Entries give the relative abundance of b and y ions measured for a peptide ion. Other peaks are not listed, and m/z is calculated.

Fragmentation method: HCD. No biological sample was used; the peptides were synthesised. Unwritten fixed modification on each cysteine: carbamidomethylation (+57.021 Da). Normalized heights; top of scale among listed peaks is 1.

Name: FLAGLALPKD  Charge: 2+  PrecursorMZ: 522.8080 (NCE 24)
134.045; 0.090 <y1>
261.160; 0.052 <b2>
262.140; 0.126 <y2>
328.703; 0.066 <y6²⁺>
359.193; 1.000 <y3>
389.218; 0.500 <b4>
472.277; 0.380 <y4>
502.302; 0.219 <b5>
543.314; 0.652 <y5>
573.340; 0.269 <b6>
656.398; 0.681 <y6>
686.424; 0.152 <b7>
784.456; 0.071 <y8>

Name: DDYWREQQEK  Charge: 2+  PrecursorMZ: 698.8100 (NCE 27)
147.113; 0.190 <y1>
231.061; 0.050 <b2>
276.155; 0.134 <y2>
394.124; 0.082 <b3>
404.214; 0.054 <y3>
409.212; 0.006 <y6²⁺>
497.207; 0.025 <b7²⁺>
502.251; 0.070 <y7²⁺>
532.273; 0.064 <y4>
561.236; 0.054 <b8²⁺>
580.204; 0.016 <b4>
583.783; 1.000 <y8²⁺>
625.757; 0.042 <b9²⁺>
641.297; 0.574 <y9²⁺>
661.315; 0.060 <y5>
736.305; 0.078 <b5>
817.416; 0.075 <y6>
865.348; 0.107 <b6>
993.406; 0.147 <b7>
1003.496; 0.068 <y7>
1121.465; 0.181 <b8>
1166.559; 0.007 <y8>
1250.507; 0.209 <b9>

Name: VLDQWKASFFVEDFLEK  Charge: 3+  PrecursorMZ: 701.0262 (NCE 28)
147.113; 0.132 <y1>
213.160; 0.368 <b2>
440.227; 0.080 <y7²⁺>
536.308; 0.125 <y4>
651.335; 0.213 <y5>
780.377; 0.502 <y6>
823.417; 0.193 <y13²⁺>
841.457; 0.123 <b7>
879.446; 0.653 <y7>
887.446; 0.111 <y14²⁺>
928.489; 0.208 <b8>
944.959; 1.000 <y15²⁺>
1001.501; 0.210 <y16²⁺>
1026.514; 0.193 <y8>
1075.557; 0.135 <b9>
1222.625; 0.112 <b10>
1331.652; 0.156 <y11>

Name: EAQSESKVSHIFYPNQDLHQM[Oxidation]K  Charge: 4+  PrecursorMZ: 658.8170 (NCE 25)
147.113; 0.037 <y1>
201.087; 0.020 <b2>
280.136; 0.013 <y4²⁺>
294.148; 0.013 <y2>
329.146; 0.021 <b3>
336.679; 0.042 <y5²⁺>
422.207; 0.020 <y3>
517.254; 0.014 <y12³⁺>
542.257; 0.046 <b10²⁺>
559.266; 0.048 <y4>
562.940; 0.016 <y13³⁺>
563.769; 0.111 <y9²⁺>
573.278; 0.019 <b15³⁺>
598.799; 0.040 <b11²⁺>
624.974; 0.014 <y15³⁺>
645.301; 0.091 <y10²⁺>
654.306; 1.000 <b17³⁺>
672.333; 0.041 <b12²⁺>
672.350; 0.041 <y5>
696.683; 0.051 <y17³⁺>
718.835; 0.093 <y11²⁺>
739.697; 0.033 <y18³⁺>
753.865; 0.025 <b13²⁺>
768.707; 0.156 <y19³⁺>
775.377; 0.051 <y12²⁺>
780.373; 0.020 <b20³⁺>
787.377; 0.048 <y6>
811.394; 0.060 <y20³⁺>
829.385; 0.018 <b21³⁺>
859.413; 0.030 <b15²⁺>
859.416; 0.030 <b8>
887.422; 0.023 <y14²⁺>
915.435; 0.022 <y7>
1126.531; 0.020 <y9>

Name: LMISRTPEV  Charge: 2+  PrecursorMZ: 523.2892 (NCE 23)
118.086; 0.160 <y1>
245.132; 0.429 <b2>
464.750; 0.219 <b8²⁺>
601.349; 0.089 <b5>
688.362; 0.326 <y6>
702.397; 0.131 <b6>
801.446; 1.000 <y7>
928.492; 0.144 <b8>
932.487; 0.235 <y8>

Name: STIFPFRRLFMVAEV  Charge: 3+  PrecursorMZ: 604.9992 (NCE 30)
118.086; 0.312 <y1>
189.087; 0.073 <b2>
247.129; 0.031 <y2>
302.171; 0.020 <b3>
633.361; 0.031 <b10²⁺>
682.879; 0.057 <y11²⁺>
698.882; 0.142 <b11²⁺>
748.416; 0.270 <b12²⁺>
756.413; 0.131 <y12²⁺>
783.934; 0.624 <b13²⁺>
812.955; 0.316 <y13²⁺>
848.456; 1.000 <b14²⁺>
849.462; 0.565 <b7>

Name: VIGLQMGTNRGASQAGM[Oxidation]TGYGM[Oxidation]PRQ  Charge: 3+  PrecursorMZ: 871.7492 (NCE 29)
147.076; 0.133 <y1>
213.160; 0.509 <b2>
270.181; 0.858 <b3>
383.265; 0.165 <b4>
400.230; 0.246 <y3>
511.324; 0.082 <b5>
547.266; 0.069 <y4>
604.287; 0.262 <y5>
742.886; 0.078 <b15²⁺>
767.350; 0.150 <y6>
824.372; 0.367 <y7>
850.386; 0.067 <y16²⁺>
907.407; 0.151 <y17²⁺>
925.420; 0.295 <y8>
957.931; 0.074 <y18²⁺>
986.442; 0.651 <y19²⁺>
1051.962; 1.000 <y20²⁺>
1115.991; 0.567 <y21²⁺>
1129.476; 0.201 <y10>
1172.533; 0.069 <y22²⁺>
1198.636; 0.107 <b12>
1200.514; 0.148 <y11>
1201.044; 0.702 <y23²⁺>
1413.727; 0.076 <b14>
1484.764; 0.062 <b15>

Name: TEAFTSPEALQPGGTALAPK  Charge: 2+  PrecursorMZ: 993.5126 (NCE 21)
147.113; 0.010 <y1>
231.098; 0.039 <b2>
244.166; 0.368 <y2>
302.135; 0.132 <b3>
315.203; 0.181 <y3>
428.287; 0.037 <y4>
449.203; 0.121 <b4>
499.324; 0.035 <y5>
550.251; 0.119 <b5>
600.372; 0.016 <y6>
637.283; 0.289 <b6>
657.393; 0.019 <y7>
675.375; 0.134 <y14²⁺>
714.414; 0.016 <y8>
718.891; 0.071 <y15²⁺>
734.336; 0.009 <b7>
769.415; 0.056 <y16²⁺>
811.467; 1.000 <y9>
842.949; 0.087 <y17²⁺>
863.378; 0.042 <b8>
878.467; 0.100 <y18²⁺>
934.415; 0.090 <b9>
939.526; 0.326 <y10>
1047.499; 0.161 <b10>
1052.610; 0.147 <y11>
1123.647; 0.073 <y12>
1175.558; 0.333 <b11>
1252.690; 0.025 <y13>
1272.611; 0.006 <b12>
1329.632; 0.005 <b13>
1349.742; 0.712 <y14>
1386.654; 0.004 <b14>
1436.774; 0.198 <y15>
1487.701; 0.012 <b15>
1537.822; 0.098 <y16>
1558.738; 0.007 <b16>
1671.822; 0.038 <b17>
1684.891; 0.009 <y17>
1742.859; 0.087 <b18>

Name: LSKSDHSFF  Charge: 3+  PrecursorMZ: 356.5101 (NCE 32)
166.086; 1.000 <y1>
201.123; 0.167 <b2>
269.126; 0.045 <y4²⁺>
313.155; 0.127 <y2>
334.672; 0.317 <b6²⁺>
378.188; 0.182 <b7²⁺>
400.187; 0.037 <y3>
434.203; 0.047 <y7²⁺>
537.246; 0.231 <y4>
668.336; 0.082 <b6>
739.305; 0.141 <y6>
755.368; 0.093 <b7>

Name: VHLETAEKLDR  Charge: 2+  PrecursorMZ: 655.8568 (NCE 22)
175.119; 0.223 <y1>
237.135; 0.974 <b2>
290.146; 0.051 <y2>
350.219; 0.355 <b3>
479.261; 0.186 <b4>
531.325; 0.108 <y4>
537.793; 0.178 <y9²⁺>
606.323; 0.558 <y10²⁺>
660.367; 0.107 <y5>
731.405; 0.111 <y6>
780.389; 0.111 <b7>
832.452; 0.219 <y7>
961.495; 0.425 <y8>
1074.579; 1.000 <y9>
1136.595; 0.216 <b10>

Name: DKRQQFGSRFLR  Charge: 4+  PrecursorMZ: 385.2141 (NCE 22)
175.119; 0.082 <y1>
200.619; 0.043 <b3²⁺>
264.648; 0.049 <b4²⁺>
288.203; 0.056 <y2>
294.836; 0.043 <y7³⁺>
368.217; 0.551 <y6²⁺>
368.528; 0.053 <b9³⁺>
380.209; 0.032 <y9³⁺>
400.230; 0.031 <b3>
402.212; 0.068 <b6²⁺>
432.242; 1.000 <y10³⁺>
435.271; 0.046 <y3>
441.751; 0.608 <y7²⁺>
455.246; 0.045 <b11³⁺>
474.941; 0.214 <y11³⁺>
505.780; 0.165 <y8²⁺>
569.809; 0.053 <y9²⁺>

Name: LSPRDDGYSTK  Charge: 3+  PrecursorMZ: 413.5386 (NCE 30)
147.113; 0.149 <y1>
168.100; 0.002 <y3²⁺>
201.123; 0.146 <b2>
248.160; 0.111 <y2>
249.632; 0.003 <y4²⁺>
285.156; 0.001 <b5²⁺>
335.193; 0.090 <y3>
471.220; 0.016 <y8²⁺>
496.228; 0.002 <b9²⁺>
498.256; 0.013 <y4>
519.746; 1.000 <y9²⁺>
555.277; 0.055 <y5>
563.262; 0.543 <y10²⁺>
670.304; 0.012 <y6>
684.331; 0.001 <b6>
741.353; 0.003 <b7>
785.331; 0.014 <y7>
904.416; 0.002 <b8>